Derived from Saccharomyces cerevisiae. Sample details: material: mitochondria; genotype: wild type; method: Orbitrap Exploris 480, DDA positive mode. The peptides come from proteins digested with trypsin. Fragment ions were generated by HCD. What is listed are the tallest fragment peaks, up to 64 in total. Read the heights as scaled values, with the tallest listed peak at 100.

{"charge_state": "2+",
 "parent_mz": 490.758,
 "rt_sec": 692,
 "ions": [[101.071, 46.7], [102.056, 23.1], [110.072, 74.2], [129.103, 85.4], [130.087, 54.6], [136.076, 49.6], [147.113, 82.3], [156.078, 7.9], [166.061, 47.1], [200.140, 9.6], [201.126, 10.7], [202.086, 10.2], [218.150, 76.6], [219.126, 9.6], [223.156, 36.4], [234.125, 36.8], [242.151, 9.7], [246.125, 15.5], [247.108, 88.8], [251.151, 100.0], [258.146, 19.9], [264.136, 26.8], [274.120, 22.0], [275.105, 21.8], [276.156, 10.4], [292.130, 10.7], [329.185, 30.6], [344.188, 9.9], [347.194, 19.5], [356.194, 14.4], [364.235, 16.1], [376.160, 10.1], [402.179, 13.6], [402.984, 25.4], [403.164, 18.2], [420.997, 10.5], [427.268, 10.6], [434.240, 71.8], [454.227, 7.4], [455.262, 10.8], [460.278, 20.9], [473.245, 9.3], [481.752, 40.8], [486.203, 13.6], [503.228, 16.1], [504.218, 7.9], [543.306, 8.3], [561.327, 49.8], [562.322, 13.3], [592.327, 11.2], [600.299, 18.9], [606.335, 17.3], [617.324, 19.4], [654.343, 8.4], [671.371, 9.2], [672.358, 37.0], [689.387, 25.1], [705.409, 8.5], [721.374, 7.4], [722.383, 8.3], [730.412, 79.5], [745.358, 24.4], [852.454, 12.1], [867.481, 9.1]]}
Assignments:
147.113  y1 +K
218.150  y2 +A
347.194  y3 +E
460.278  y4 +L
561.327  y5 +T
689.387  y6 +Q
852.454  y7 +Y
292.130  b2 +QY
129.103  y1-H2O
130.087  y1-NH3
200.140  y2-H2O
201.126  y2-NH3
329.185  y3-H2O
671.371  y6-H2O
672.358  y6-NH3
274.120  b2-H2O
275.105  b2-NH3
402.179  b3-H2O
403.164  b3-NH3
503.228  b4-H2O
745.358  b6-H2O
101.071  a1
264.136  a2
481.752  precursor-H2O^2+
102.056  E immonium
136.076  Y immonium
Rank 1: QYQTLEAK
Posterior probability: 99%
Explained intensity: 48%
Cleavages seen: 7 of 7
Protein match: Large ribosomal subunit protein bL9m (MRPL50, P53724)
Protein positions: 72-79
Observed mass: 979.501 Da
Stretches of unproven order: none